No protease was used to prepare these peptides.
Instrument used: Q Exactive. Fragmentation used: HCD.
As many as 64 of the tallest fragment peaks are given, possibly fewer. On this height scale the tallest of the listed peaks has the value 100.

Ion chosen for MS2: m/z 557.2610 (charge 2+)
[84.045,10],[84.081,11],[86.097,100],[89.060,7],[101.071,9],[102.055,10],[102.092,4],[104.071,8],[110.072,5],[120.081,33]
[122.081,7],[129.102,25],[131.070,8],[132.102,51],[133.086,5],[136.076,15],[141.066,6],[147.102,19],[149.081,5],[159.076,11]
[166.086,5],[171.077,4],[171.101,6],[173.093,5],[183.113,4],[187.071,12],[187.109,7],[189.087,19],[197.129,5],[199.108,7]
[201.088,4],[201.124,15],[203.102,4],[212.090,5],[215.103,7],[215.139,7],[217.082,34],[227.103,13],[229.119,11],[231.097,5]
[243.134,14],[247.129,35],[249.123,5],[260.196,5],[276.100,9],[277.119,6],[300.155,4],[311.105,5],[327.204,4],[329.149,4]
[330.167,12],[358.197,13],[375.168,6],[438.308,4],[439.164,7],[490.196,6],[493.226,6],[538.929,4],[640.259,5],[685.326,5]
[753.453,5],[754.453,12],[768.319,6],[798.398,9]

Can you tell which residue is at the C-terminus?
Leucine or isoleucine [L/I].

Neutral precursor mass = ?
1112.507 Da, the result of (m/z minus 1.00728) times 2.

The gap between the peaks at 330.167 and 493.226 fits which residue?
The peaks are 163.059 apart, matching tyrosine (Y) with residue mass 163.063.

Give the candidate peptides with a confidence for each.
SELYM(+15.99)QVDL
Match probability: 99%
Other contenders: none in contention

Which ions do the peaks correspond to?
132.102: y1; 247.129: y2; 217.082: b2; 330.167: b3; 493.226: b4; 640.259: b5; 768.319: b6; 229.119: y2-H2O; 189.087: a2; 187.109: int(VD-CO); 215.103: int(VD); 215.139: int(EL-CO); 243.134: int(EL); 276.100: int(M(+15.99)Q); 311.105: int(YM(+15.99)); 375.168: int(M(+15.99)QV); 439.164: int(YM(+15.99)Q); 490.196: int(M(+15.99)QVD); 84.045: immonium E-H2O; 86.097: immonium L/I; 101.071: immonium Q; 102.055: immonium E; 136.076: immonium Y

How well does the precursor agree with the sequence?
Calculation gives m/z 557.2603, hence an error of +1.3 ppm.

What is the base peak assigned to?
The identity of the m/z 86.097 peak is immonium L/I: the immonium ion of leucine or isoleucine.